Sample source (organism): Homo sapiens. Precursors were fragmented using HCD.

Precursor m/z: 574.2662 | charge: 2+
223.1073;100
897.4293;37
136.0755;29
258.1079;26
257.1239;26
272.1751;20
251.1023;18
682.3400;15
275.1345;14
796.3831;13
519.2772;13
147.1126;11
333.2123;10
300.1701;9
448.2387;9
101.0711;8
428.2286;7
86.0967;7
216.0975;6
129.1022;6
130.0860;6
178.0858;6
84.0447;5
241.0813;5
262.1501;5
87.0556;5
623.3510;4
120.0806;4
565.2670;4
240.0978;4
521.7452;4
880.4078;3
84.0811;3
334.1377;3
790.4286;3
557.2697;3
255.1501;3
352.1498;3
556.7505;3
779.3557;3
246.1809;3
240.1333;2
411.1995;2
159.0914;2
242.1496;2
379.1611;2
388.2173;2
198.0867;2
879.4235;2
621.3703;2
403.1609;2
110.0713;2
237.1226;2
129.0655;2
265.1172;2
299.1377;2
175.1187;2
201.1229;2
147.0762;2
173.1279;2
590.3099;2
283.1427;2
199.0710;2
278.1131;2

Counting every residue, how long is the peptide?
It contains 10 residues.

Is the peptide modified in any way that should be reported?
No modification to report.

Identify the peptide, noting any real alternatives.
SYTNYADSVK
ID confidence: 99%

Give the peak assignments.
| m/z | ion |
|---|---|
| 84.0811 | imm(K-NH3) |
| 87.0556 | imm(N) |
| 129.1022 | y1-H2O |
| 130.0860 | y1-NH3 |
| 136.0755 | imm(Y) |
| 147.1126 | y1 |
| 198.0867 | internal TN-H2O |
| 216.0975 | internal TN |
| 223.1073 | a2 |
| 237.1226 | internal YT-CO |
| 246.1809 | y2 |
| 251.1023 | b2 |
| 265.1172 | internal YT |
| 278.1131 | internal NY |
| 333.2123 | y3 |
| 334.1377 | b3-H2O |
| 352.1498 | b3 |
| 379.1611 | internal YTN |
| 448.2387 | y4 |
| 519.2772 | y5 |
| 521.7452 | y9-H2O++ |
| 682.3400 | y6 |
| 779.3557 | y7-NH3 |
| 796.3831 | y7 |
| 879.4235 | y8-H2O |
| 880.4078 | y8-NH3 |
| 897.4293 | y8 |